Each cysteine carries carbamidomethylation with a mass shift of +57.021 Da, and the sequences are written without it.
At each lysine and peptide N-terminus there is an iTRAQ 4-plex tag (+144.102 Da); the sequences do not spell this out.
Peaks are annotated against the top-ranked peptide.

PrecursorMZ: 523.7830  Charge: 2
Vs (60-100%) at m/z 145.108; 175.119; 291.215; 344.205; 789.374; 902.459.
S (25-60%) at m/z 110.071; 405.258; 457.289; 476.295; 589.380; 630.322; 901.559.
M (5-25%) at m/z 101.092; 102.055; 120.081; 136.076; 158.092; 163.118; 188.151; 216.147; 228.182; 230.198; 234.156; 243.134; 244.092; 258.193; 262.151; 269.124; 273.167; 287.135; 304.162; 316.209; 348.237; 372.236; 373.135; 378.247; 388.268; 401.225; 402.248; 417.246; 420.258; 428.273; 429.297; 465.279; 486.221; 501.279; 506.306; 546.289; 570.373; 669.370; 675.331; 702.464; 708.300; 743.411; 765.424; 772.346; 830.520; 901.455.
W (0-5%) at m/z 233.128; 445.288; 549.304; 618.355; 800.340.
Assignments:
immonium E 102.055
tag ion 145.108
y1-NH3 158.092
y1 175.119
a1 230.198
b1 258.193
y2-NH3 287.135
y2 304.162
b2 372.236
internal NEE 373.135
y3 417.246
internal NEEI 486.221
b3 501.279
y4 546.289
b4 630.322
y5 675.331
b5 743.411
y6-NH3 772.346
y6 789.374
Shortlist:
1) INEEIER - 70%
2) LNEELER - 30%
Neutral mass: 1045.551 Da

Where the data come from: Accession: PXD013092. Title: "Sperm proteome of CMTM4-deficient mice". The sample material stems from Mus musculus. The sample: material: sperm; itraq mix: Cmtm4 knockout and wild type. Enzymatic digestion was performed using trypsin. Spectrometer: Q Exactive.